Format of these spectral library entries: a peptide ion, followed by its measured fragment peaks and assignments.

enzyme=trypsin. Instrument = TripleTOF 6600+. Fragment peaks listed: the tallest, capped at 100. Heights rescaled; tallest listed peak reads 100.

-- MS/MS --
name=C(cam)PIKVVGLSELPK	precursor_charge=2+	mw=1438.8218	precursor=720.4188
# Mass,Relative intensity,Annotation
129.104,17.25,y1-H2O
130.067,5.75,
171.117,5.75,
173.097,2.87,
173.123,2.87,
175.119,5.75,
244.167,77.50,y2
357.250,8.63,y3
371.174,31.57,b3
438.304,5.75,int PIKV
486.293,5.75,y4
499.270,22.94,b4
506.247,5.75,
533.278,5.75,
540.304,8.63,
542.305,8.63,b10^2
570.302,8.63,
591.865,8.63,y11^2
640.399,14.37,y12^2
686.408,14.39,y6
697.769,11.49,
700.005,14.37,
705.280,11.49,
711.415,60.06,prec-H2O^2
711.903,60.47,prec-NH3^2
714.670,11.49,
743.426,20.11,y7
826.495,8.63,
842.486,34.66,y8
860.446,5.75,
867.519,11.49,b8
909.376,8.63,
934.444,5.75,
941.565,60.03,y9
952.479,5.75,
954.549,11.49,b9
1023.545,8.63,
1024.511,5.75,
1045.504,5.75,
1069.654,22.99,y10
1078.546,5.75,
1083.572,28.69,b10
1101.428,2.87,
1101.510,5.75,
1150.539,5.75,
1168.698,5.75,
1182.759,5.75,y11
1189.548,2.87,
1189.606,2.87,
1195.673,25.86,
1196.665,100.00,b11
1227.647,5.75,
1257.622,5.75,
1267.599,5.75,
1363.687,8.63,
1365.685,2.87,
1365.752,2.87,
1438.571,17.25,
1449.675,2.61,
Reliability: very high, 99%

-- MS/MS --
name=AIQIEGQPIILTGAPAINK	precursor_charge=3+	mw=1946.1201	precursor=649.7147
# Mass,Relative intensity,Annotation
129.103,20.08,y1-H2O
136.076,13.39,
147.115,13.39,y1
157.132,13.39,a2
183.149,53.42,
185.129,13.39,b2
199.174,20.08,
242.189,13.39,
244.124,13.39,
277.130,20.08,
313.182,33.47,b3
324.226,26.78,int PII
339.202,13.39,int QPI
341.255,13.39,
345.173,13.39,
419.248,13.39,
426.270,20.08,b4
442.756,13.39,y9^2
461.774,13.39,
505.745,26.78,
542.336,66.85,y5
555.313,20.08,b5
606.402,47.66,
670.389,66.85,y7
671.378,26.78,
719.486,20.08,
740.393,42.63,b7
747.399,20.08,
766.388,20.08,
771.435,73.68,y8
807.355,20.08,
831.943,20.08,
884.519,100.00,y9
895.972,20.08,
915.467,20.08,
926.532,20.08,
939.491,26.78,
950.537,20.08,b9
951.510,13.39,
988.045,13.39,
997.601,87.01,y10
1011.499,40.16,
1023.464,6.70,
1023.528,26.78,
1060.526,6.70,
1060.581,6.70,
1063.618,20.08,b10
1207.727,13.39,y12
1370.573,5.72,
1381.713,5.72,
1394.708,5.72,
1404.718,5.72,
1437.494,5.72,
1439.625,5.72,
1440.769,6.08,
Reliability: very high, 99%